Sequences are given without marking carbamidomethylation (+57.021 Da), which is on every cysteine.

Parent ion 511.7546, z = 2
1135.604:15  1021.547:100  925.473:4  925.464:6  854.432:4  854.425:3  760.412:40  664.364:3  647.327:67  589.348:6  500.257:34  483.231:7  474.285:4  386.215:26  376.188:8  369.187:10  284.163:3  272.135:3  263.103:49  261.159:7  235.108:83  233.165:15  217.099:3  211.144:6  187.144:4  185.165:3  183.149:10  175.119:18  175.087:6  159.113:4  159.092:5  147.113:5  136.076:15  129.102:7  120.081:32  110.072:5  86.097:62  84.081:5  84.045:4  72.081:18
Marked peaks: 86.10 = L/I immonium; 120.08 = F immonium; 175.12 = y1; 233.17 = internal-FL-CO; 235.11 = a2; 261.16 = internal-FL; 263.10 = b2; 272.14 = y2-NH3; 369.19 = y3-NH3; 376.19 = b3; 386.22 = y3; 483.23 = y4-NH3; 500.26 = y4; 647.33 = y5; 760.41 = y6
Sequence: DFLFNPNR
Confidence: 99%
Formula: C47H67N13O13
Mass error: -3.4 ppm
Cleavages seen: 5 of 7
Protein: Uncharacterized protein (SMACR_07313, A0A8S8ZIM2)
Protein positions: 389-396
Organism: Sordaria macrospora
Neutral mass: 1021.495 Da
Residues whose order the peaks leave open: D1-F2, P6-N7

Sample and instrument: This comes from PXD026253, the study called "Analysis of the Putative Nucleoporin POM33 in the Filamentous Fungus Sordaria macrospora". The sample was prepared from Sordaria macrospora. Conditions of this sample: material: mycelium; medium: biomalt maize medium (BMM), liquid; time: 3 days growth; extract: anti-TagRFP-T pulldown, in-gel tryptic digest. The proteins had been digested by trypsin. The measurements were made on Q Exactive HF. These are deconvoluted peaks, so an ion of higher charge, the precursor included, can appear at its 1+ m/z.